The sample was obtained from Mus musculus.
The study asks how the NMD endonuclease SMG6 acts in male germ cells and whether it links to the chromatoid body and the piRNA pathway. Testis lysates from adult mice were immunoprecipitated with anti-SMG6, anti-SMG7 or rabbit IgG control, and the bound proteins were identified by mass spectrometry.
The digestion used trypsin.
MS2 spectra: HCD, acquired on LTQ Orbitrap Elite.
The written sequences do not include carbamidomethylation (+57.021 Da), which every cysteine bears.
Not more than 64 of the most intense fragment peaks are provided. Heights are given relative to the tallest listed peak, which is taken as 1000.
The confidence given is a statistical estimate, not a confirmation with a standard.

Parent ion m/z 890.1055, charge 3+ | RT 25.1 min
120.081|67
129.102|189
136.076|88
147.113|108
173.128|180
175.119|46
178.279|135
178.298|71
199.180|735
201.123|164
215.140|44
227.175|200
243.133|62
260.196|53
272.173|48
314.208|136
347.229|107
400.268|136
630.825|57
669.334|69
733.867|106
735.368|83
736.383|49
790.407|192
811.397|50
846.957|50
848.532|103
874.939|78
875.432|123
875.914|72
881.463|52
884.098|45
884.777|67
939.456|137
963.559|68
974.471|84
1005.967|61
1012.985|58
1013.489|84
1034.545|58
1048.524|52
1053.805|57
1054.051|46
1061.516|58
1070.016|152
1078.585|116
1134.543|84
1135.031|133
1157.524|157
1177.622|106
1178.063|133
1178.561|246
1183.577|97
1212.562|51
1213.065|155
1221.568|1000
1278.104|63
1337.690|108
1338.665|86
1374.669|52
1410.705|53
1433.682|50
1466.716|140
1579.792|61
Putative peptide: LISSENFENYVRELGVECEPRK
Confidence in the match: 0.99
Formula: C115H182N32O39S
Calculated monoisotopic mass: 2667.2963 Da
Precursor mass error: -0.6 ppm
Explained intensity: 62%
Bond coverage: 12 of 21
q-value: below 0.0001
Precursor neutral mass: 2667.295 Da
Order taken from the database: N9-Y10, V11-L14, G15-E19, P20-R21
Identified fragments: 147.11 y(1) +K, 400.27 y(3) +PR, 974.47 y(8), 736.38 y(12)^2, 874.94 y(14)^2 +NY, 939.46 y(15)^2 +E, 1012.99 y(16)^2 +F, 1070.02 y(17)^2 +N, 1134.54 y(18)^2 +E, 1178.06 y(19)^2 +S, 1221.57 y(20)^2 +S, 1278.10 y(21)^2 +I, 227.18 b(2) +LI, 314.21 b(3) +S, 1135.03 b(19)^2, 129.10 y(1)-H2O, 1212.56 y(20)-H2O^2, 1213.07 y(20)-NH3^2, 1061.52 b(18)-H2O^2, 199.18 a(2), 884.10 precursor-H2O^3, 173.13 IS-CO internal, 201.12 IS internal, 215.14 EL-CO internal, 243.13 EL internal, 120.08 imm(F), 136.08 imm(Y), 1013.49 y(16)^2 isotope, 1178.56 y(19)^2 isotope